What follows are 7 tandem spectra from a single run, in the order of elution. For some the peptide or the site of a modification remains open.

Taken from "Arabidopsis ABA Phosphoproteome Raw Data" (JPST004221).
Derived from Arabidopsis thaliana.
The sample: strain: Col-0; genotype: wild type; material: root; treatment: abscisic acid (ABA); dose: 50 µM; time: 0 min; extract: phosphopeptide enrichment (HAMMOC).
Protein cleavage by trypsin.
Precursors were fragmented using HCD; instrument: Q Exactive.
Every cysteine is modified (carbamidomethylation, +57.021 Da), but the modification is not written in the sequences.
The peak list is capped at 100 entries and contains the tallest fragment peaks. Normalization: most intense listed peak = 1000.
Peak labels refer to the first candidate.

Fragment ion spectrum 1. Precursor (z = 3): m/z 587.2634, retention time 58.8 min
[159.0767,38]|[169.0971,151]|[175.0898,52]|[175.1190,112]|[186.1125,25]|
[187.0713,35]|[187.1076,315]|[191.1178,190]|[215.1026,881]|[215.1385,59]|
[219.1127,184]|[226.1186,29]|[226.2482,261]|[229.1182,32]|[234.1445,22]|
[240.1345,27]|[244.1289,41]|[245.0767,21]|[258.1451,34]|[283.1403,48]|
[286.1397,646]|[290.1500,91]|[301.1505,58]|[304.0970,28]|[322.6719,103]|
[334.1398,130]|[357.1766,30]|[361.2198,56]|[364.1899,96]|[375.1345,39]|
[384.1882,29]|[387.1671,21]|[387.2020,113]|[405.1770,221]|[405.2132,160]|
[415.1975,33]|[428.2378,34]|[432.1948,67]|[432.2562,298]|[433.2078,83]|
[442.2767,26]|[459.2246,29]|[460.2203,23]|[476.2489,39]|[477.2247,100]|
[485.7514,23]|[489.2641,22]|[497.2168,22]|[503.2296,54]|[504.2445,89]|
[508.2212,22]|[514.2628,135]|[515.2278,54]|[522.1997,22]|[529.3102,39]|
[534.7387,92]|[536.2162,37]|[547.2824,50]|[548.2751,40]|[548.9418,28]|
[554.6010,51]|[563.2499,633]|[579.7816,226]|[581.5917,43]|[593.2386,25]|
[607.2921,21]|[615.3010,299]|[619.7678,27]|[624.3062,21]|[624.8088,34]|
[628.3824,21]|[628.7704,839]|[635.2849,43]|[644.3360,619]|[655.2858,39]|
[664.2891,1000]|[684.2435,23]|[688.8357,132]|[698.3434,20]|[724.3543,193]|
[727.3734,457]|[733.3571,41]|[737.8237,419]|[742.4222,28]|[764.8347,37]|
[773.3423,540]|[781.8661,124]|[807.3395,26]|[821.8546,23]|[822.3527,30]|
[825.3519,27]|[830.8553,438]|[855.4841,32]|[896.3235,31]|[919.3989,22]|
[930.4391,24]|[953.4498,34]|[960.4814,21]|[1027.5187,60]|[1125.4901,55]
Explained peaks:
- 175.1190: y1 +R
- 361.2198: y3 +SV
- 432.2562: y4 +A
- 547.2824: y5 +D
- 644.3360: y6 +P
- 322.6719: y6(2+)
- 825.3519: y7 +T[Phospho]
- 953.4498: y8 +K
- 477.2247: y8(2+)
- 534.7387: y9(2+) +D
- 1125.4901: y10 +G
- 563.2499: y10(2+)
- 628.7704: y11(2+) +M
- 664.2891: y12(2+) +A
- 737.8237: y13(2+) +F
- 773.3423: y14(2+) +A
- 830.8553: y15(2+) +D
- 215.1026: b2 +VD
- 286.1397: b3 +A
- 433.2078: b4 +F
- 504.2445: b5 +A
- 635.2849: b6 +M
- 807.3395: b8 +GD
- 727.3734: y7-H3PO4
- 364.1899: y7-H3PO4(2+)
- 428.2378: y8-H3PO4(2+)
- 485.7514: y9-H3PO4(2+)
- 1027.5187: y10-H3PO4
- 514.2628: y10-H3PO4(2+)
- 579.7816: y11-H3PO4(2+)
- 619.7678: y11-H2O(2+)
- 615.3010: y12-H3PO4(2+)
- 655.2858: y12-H2O(2+)
- 688.8357: y13-H3PO4(2+)
- 724.3543: y14-H3PO4(2+)
- 764.8347: y14-NH3(2+)
- 781.8661: y15-H3PO4(2+)
- 821.8546: y15-H2O(2+)
- 415.1975: b4-H2O
- 187.1076: a2
- 258.1451: a3
- 405.2132: a4
- 476.2489: a5
- 607.2921: a6
- 554.6010: parent-H3PO4(3+)
- 581.5917: parent-NH3(3+)
- 159.0767: AS internal
- 187.0713: DA internal
- 191.1178: AF-CO internal
- 219.1127: AF internal
- 244.1289: DK internal
- 290.1500: AFA internal
- 301.1505: GDK internal
- 304.0970: MGD internal
- 334.1398: DAF internal
- 375.1345: AMGD internal
- 405.1770: DAFA internal
- 522.1997: DKT[Phospho]P internal
- 822.3527: y15-H2O(2+) 13C
Hits: {"VDAFAMGDKT[Phospho]PDASVR": "99%"}
Modifications: phosphorylation on T10

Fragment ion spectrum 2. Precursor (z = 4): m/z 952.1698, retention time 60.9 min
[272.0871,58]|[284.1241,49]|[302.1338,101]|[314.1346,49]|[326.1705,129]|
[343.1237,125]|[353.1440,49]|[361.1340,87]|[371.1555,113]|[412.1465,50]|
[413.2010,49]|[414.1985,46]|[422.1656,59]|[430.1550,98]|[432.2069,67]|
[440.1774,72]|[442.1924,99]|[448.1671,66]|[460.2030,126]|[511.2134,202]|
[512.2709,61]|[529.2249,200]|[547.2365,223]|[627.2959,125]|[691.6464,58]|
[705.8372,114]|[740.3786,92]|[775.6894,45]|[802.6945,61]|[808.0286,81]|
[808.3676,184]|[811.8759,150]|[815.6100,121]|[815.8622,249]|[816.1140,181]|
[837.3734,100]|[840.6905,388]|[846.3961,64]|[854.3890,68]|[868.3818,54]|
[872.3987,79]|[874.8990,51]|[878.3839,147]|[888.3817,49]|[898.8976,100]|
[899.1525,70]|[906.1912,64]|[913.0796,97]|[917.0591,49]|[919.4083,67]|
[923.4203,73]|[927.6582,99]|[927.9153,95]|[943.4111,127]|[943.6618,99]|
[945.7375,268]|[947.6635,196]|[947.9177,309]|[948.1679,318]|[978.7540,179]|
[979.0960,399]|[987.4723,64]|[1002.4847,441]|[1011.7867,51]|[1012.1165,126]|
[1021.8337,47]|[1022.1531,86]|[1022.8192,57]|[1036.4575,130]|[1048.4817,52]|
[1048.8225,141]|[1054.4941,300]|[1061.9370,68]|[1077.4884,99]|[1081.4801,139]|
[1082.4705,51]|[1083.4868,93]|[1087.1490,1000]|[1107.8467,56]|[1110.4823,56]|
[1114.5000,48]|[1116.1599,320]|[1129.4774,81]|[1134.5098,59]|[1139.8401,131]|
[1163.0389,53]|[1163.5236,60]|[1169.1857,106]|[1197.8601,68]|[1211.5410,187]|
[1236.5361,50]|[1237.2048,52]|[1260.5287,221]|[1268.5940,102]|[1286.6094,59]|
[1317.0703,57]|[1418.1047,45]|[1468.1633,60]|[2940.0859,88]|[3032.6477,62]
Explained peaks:
- 1002.4847: y10
- 705.8372: y13(2+) +RHD
- 811.8759: y15(2+) +PD
- 1036.4575: y19(2+)
- 1260.5287: y23(2+)
- 840.6905: y23(3+)
- 1317.0703: y24(2+) +L
- 878.3839: y24(3+)
- 1418.1047: y26(2+) +SD
- 945.7375: y26(3+)
- 978.7540: y27(3+) +V
- 1011.7867: y28(3+) +V
- 1087.1490: y30(3+) +PE
- 1116.1599: y31(3+) +S
- 1139.8401: y32(3+) +A
- 1197.8601: y34(3+) +SS
- 302.1338: b3 +VDS
- 460.2030: b5 +SA
- 547.2365: b6 +S
- 872.3987: b9 +PEV
- 1286.6094: b13
- 846.3961: y16-H3PO4(2+)
- 874.8990: y17-H3PO4(2+)
- 987.4723: y19-H3PO4(2+)
- 1114.5000: y21-H3PO4(2+)
- 1211.5410: y23-H3PO4(2+)
- 284.1241: b3-H2O
- 371.1555: b4-H2O
- 442.1924: b5-H2O
- 529.2249: b6-H2O
- 854.3890: b9-H2O
- 1268.5940: b13-H2O
- 432.2069: a5
- 947.6635: parent-H2O(4+)
- 947.9177: parent-NH3(4+)
- 314.1346: SPE internal
- 326.1705: PEV internal
- 361.1340: DSSA internal
- 413.2010: SPEV internal
- 512.2709: PEVVS internal
- 627.2959: PEVVSD internal
- 948.1679: parent-NH3(4+) 13C
- 979.0960: y27(3+) 13C
- 1012.1165: y28(3+) 13C
Hits: {"VDSSASPEVVSDLPPSS[Phospho]PKGS[Phospho]PDRHDPSTSSPSPSR": "80%", "VDSSASPEVVSDLPPS[Phospho]SPKGS[Phospho]PDRHDPSTSSPSPSR": "20%"}

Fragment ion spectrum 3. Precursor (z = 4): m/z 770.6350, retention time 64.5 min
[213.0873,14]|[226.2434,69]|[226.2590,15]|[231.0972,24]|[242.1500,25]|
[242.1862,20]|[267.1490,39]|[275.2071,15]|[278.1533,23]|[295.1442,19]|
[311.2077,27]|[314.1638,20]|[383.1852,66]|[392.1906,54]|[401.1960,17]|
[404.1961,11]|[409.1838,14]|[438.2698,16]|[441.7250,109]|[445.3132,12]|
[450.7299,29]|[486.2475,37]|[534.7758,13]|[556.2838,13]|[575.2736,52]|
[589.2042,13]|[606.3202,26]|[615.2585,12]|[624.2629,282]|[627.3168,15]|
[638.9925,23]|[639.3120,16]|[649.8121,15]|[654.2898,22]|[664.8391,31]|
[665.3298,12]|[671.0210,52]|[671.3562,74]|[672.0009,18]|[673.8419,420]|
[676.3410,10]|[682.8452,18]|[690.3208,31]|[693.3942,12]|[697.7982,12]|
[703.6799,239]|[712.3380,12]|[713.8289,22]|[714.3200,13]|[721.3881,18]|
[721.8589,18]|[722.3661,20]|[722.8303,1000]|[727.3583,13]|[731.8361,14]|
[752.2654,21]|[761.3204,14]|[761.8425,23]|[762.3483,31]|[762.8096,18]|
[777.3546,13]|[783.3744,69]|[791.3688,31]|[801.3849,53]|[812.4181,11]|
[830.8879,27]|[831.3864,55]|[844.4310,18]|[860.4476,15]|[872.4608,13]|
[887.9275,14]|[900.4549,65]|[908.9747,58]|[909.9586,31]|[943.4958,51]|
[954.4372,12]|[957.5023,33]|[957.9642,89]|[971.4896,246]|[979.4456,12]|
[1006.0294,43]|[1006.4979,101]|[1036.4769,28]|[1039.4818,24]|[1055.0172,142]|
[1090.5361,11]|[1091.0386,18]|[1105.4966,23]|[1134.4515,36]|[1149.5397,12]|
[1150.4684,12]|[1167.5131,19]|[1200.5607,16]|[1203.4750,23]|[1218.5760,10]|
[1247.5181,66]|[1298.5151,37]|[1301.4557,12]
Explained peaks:
- 275.2071: y2 +KK
- 445.3132: y4 +AV
- 957.9642: y18(2+)
- 1006.4979: y19(2+) +P
- 1055.0172: y20(2+) +P
- 703.6799: y20(3+)
- 1090.5361: y21(2+) +A
- 727.3583: y21(3+)
- 556.2838: b6
- 627.3168: b7 +A
- 314.1638: b7(2+)
- 801.3849: b9 +SS
- 401.1960: b9(2+)
- 900.4549: b10 +V
- 450.7299: b10(2+)
- 971.4896: b11 +A
- 486.2475: b11(2+)
- 534.7758: b12(2+) +P
- 860.4476: y17-H3PO4(2+)
- 908.9747: y18-H3PO4(2+)
- 957.5023: y19-H3PO4(2+)
- 1006.0294: y20-H3PO4(2+)
- 783.3744: b9-H2O
- 392.1906: b9-H2O(2+)
- 441.7250: b10-H2O(2+)
- 872.4608: a10
- 943.4958: a11
- 606.3202: PPPTNV internal
- 1091.0386: y21(2+) 13C
Hits: {"RVDAGGASSVAPPPPPPTNVES[Phospho]GGEEVAVKK": "80%", "RVDAGGASSVAPPPPPPT[Phospho]NVESGGEEVAVKK": "10%"}

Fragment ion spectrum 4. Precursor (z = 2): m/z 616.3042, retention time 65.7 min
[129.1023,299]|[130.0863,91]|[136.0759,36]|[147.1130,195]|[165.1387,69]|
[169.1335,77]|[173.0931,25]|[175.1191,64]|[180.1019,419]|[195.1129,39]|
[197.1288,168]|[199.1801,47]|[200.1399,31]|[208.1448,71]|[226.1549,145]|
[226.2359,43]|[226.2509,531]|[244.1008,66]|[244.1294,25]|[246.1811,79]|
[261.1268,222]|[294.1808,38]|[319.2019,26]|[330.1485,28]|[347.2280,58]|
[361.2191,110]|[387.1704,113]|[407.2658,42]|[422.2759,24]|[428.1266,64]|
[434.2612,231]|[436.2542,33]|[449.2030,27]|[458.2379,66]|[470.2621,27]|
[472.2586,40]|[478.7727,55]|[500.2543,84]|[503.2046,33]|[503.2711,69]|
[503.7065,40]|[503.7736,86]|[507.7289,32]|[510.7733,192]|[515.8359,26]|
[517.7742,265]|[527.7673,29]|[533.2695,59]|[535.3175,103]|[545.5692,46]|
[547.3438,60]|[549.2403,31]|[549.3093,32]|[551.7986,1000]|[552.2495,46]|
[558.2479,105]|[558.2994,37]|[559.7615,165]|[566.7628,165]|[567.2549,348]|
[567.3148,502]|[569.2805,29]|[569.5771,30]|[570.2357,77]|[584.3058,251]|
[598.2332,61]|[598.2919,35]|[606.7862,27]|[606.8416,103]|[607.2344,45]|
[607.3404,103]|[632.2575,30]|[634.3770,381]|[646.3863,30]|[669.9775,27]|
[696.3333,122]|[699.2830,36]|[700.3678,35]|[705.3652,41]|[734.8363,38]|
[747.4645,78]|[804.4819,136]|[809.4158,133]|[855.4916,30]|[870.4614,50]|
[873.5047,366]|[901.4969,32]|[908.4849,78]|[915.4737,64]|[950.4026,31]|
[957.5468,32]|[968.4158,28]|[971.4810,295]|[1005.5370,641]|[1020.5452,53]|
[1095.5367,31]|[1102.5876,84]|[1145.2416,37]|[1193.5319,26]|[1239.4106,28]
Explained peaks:
- 147.1130: y1 +K
- 246.1811: y2 +V
- 347.2280: y3 +T
- 434.2612: y4 +S
- 547.3438: y5 +I
- 634.3770: y6 +S
- 747.4645: y7 +L
- 804.4819: y8 +G
- 971.4810: y9 +S[Phospho]
- 559.7615: y10(2+) +M[Oxidation]
- 261.1268: b2 +LM[Oxidation]
- 428.1266: b3 +S[Phospho]
- 598.2332: b5 +GL
- 129.1023: y1-H2O
- 130.0863: y1-NH3
- 873.5047: y9-H3PO4
- 1020.5452: y10-H3PO4
- 510.7733: y10-H3PO4(2+)
- 197.1288: b2-CH4SO
- 330.1485: b3-H3PO4
- 387.1704: b4-H3PO4
- 500.2543: b5-H3PO4
- 700.3678: b7-H3PO4
- 968.4158: b9-H2O
- 570.2357: a5
- 567.3148: parent-H3PO4(2+)
- 584.3058: parent-CH4SO(2+)
Hits: {"LM[Oxidation]S[Phospho]GLSISTVK": "99%"}
Modifications: oxidation on M2 and phosphorylation on S3

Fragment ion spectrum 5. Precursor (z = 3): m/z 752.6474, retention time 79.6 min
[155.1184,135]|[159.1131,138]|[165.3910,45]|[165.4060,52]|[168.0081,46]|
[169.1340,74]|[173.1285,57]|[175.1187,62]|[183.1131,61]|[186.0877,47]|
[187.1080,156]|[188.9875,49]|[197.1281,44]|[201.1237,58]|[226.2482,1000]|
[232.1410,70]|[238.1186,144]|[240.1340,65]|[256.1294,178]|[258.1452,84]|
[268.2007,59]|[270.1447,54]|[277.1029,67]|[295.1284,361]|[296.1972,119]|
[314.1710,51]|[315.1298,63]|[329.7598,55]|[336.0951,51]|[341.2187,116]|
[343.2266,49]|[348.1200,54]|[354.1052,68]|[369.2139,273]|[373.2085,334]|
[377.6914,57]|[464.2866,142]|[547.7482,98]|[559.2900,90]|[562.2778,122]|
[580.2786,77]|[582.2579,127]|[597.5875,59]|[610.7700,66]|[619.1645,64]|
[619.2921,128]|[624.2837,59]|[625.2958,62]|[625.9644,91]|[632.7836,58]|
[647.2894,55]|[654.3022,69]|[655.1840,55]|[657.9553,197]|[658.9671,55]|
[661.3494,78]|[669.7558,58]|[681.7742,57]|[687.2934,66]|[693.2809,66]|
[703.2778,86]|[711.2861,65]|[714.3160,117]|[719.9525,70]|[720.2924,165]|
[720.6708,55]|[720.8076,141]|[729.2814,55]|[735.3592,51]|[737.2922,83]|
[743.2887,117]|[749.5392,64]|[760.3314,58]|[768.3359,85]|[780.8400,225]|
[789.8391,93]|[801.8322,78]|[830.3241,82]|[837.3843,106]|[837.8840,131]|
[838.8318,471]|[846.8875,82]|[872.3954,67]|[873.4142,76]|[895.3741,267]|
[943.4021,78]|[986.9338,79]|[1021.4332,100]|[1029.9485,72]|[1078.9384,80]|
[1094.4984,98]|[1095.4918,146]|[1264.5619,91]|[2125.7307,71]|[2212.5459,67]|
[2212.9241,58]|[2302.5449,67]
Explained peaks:
- 373.2085: y3 +PEK
- 559.2900: y4 +W
- 1094.4984: y9
- 547.7482: y9(2+)
- 681.7742: y11(2+) +TS[Phospho]
- 838.8318: y14(2+) +GQE
- 895.3741: y15(2+) +L
- 1078.9384: y18(2+) +SS[Phospho]I
- 187.1080: b2 +VS
- 354.1052: b3 +S[Phospho]
- 580.2786: b5 +IL
- 258.1452: y2-H2O
- 735.3592: y6-H2O
- 582.2579: y10-H3PO4(2+)
- 1264.5619: y11-H3PO4
- 632.7836: y11-H3PO4(2+)
- 737.2922: y12-H2O(2+)
- 789.8391: y14-H3PO4(2+)
- 830.3241: y14-NH3(2+)
- 943.4021: y16-NH3(2+)
- 1029.9485: y18-H3PO4(2+)
- 256.1294: b3-H3PO4
- 336.0951: b3-H2O
- 369.2139: b4-H3PO4
- 619.2921: b6-H2O
- 159.1131: a2
- 315.1298: GQE internal
Hits: {"VSS[Phospho]ILGQETS[Phospho]PEDGHWPEK": "80%", "VS[Phospho]SILGQETS[Phospho]PEDGHWPEK": "15%"}

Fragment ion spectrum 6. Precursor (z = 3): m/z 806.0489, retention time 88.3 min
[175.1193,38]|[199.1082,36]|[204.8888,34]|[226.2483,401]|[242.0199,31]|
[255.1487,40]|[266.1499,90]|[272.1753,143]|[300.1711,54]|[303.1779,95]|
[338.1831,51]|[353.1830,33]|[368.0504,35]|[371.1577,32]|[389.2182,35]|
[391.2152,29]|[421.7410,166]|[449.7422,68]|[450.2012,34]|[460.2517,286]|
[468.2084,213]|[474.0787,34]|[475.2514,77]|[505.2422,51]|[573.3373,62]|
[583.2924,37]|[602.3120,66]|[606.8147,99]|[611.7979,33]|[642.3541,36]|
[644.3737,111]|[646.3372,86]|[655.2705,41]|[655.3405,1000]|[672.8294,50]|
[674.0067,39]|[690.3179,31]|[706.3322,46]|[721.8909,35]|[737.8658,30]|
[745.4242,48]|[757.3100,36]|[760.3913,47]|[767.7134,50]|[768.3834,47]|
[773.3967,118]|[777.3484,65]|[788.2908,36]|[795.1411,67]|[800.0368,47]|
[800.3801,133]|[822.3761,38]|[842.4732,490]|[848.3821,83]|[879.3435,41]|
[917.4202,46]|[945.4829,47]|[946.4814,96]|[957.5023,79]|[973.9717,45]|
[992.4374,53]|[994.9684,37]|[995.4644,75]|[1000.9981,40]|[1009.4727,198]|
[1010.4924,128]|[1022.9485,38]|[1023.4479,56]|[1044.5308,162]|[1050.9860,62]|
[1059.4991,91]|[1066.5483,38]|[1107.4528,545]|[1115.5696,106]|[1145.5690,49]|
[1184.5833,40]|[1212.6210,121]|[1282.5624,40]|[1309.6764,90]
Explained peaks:
- 175.1193: y1 +R
- 460.2517: y4 +PST
- 573.3373: y5 +L
- 644.3737: y6 +A
- 745.4242: y7 +T
- 842.4732: y8 +P
- 421.7410: y8(2+)
- 957.5023: y9 +D
- 1044.5308: y10 +S
- 1115.5696: y11 +A
- 1212.6210: y12 +P
- 606.8147: y12(2+)
- 1309.6764: y13 +P
- 655.3405: y13(2+)
- 338.1831: b3 +SLH
- 879.3435: b7
- 992.4374: b8 +L
- 1107.4528: b9 +D
- 646.3372: y13-H2O(2+)
- 760.3913: y15-H2O(2+)
- 1009.4727: b9-H3PO4
- 505.2422: b9-H3PO4(2+)
- 800.0368: parent-H2O(3+)
- 199.1082: PT internal
- 266.1499: PPA internal
- 353.1830: PPAS internal
- 371.1577: PASD internal
- 468.2084: PPASD internal
Hits: {"SLHIS[Phospho]M[Oxidation]NLDPPASDPTALPSTR": "95%", "S[Phospho]LHISM[Oxidation]NLDPPASDPTALPSTR": "5%"}
Modifications: phosphorylation on S5 and oxidation on M6

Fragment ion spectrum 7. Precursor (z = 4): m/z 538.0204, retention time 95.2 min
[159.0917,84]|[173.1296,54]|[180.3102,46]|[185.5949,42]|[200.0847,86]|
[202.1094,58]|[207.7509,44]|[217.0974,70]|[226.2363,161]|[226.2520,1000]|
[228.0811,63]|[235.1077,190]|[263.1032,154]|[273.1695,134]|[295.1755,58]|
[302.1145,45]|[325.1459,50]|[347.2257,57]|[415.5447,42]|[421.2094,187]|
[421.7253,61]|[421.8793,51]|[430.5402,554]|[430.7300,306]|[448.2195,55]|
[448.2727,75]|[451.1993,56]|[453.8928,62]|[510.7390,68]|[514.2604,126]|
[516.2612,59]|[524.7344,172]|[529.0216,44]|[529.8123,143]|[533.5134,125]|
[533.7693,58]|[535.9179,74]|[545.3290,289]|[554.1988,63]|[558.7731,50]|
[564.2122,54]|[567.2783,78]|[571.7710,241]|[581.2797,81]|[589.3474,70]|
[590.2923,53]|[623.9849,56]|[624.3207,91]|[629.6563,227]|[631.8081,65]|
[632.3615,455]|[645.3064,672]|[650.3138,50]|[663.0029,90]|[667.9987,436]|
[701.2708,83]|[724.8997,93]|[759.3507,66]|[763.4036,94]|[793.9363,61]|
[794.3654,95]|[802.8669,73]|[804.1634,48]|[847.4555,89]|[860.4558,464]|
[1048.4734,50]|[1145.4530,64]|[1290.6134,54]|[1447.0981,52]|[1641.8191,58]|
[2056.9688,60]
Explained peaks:
- 347.2257: y3 +TVK
- 448.2727: y4 +T
- 545.3290: y5 +P
- 273.1695: y5(2+)
- 632.3615: y6 +S
- 763.4036: y7 +M
- 860.4558: y8 +P
- 430.7300: y8(2+)
- 724.8997: y13(2+)
- 629.6563: y16(3+) +WDH
- 667.9987: y17(3+) +D
- 263.1032: b2 +FD
- 564.2122: b4 +WD
- 701.2708: b5 +H
- 1048.4734: b8 +PLH
- 524.7344: b8(2+)
- 581.2797: b9(2+) +L
- 645.3064: b10(2+) +Q
- 430.5402: b10(3+)
- 759.3507: b12(2+) +PM
- 802.8669: b13(2+) +S
- 421.7253: y8-H2O(2+)
- 794.3654: b13-NH3(2+)
- 235.1077: a2
- 533.5134: parent-H2O(4+)
- 533.7693: parent-NH3(4+)
- 302.1145: DW internal
- 554.1988: DWDH internal
- 589.3474: PLHLQ internal
- 159.0917: imm(W)
Hits: {"FDWDHPLHLQPMSPTTVK": "99%"}
Modifications: none